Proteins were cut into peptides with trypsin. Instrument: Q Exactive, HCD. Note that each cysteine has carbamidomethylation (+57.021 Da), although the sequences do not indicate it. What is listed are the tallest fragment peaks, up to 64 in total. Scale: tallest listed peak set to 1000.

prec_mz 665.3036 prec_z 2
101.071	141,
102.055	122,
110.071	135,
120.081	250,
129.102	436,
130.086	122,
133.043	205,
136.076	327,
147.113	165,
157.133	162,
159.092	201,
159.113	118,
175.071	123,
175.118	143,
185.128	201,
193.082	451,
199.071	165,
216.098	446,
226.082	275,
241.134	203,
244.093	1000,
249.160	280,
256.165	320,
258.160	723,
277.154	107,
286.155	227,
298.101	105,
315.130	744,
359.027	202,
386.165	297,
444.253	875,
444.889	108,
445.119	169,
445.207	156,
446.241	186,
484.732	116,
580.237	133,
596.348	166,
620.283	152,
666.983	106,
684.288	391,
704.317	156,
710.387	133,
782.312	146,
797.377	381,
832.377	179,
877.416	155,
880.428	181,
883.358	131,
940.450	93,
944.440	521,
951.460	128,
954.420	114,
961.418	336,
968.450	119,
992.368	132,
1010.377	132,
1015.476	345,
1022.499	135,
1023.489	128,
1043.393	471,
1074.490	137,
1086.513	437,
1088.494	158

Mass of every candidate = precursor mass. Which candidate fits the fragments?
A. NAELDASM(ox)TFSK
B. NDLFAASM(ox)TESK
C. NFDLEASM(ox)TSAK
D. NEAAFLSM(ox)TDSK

Selected: D, NEAAFLSM(ox)TDSK.

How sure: 0.99
Assigned peaks:
y1	147.113
y6	684.288
y7	797.377
y8	944.440
y9	1015.476
y10	1086.513
b2	244.093
b3	315.130
b4	386.165
y1-H2O	129.102
y1-NH3	130.086
b2-H2O	226.082
b3-NH3	298.101
a2	216.098
immonium E	102.055
immonium F	120.081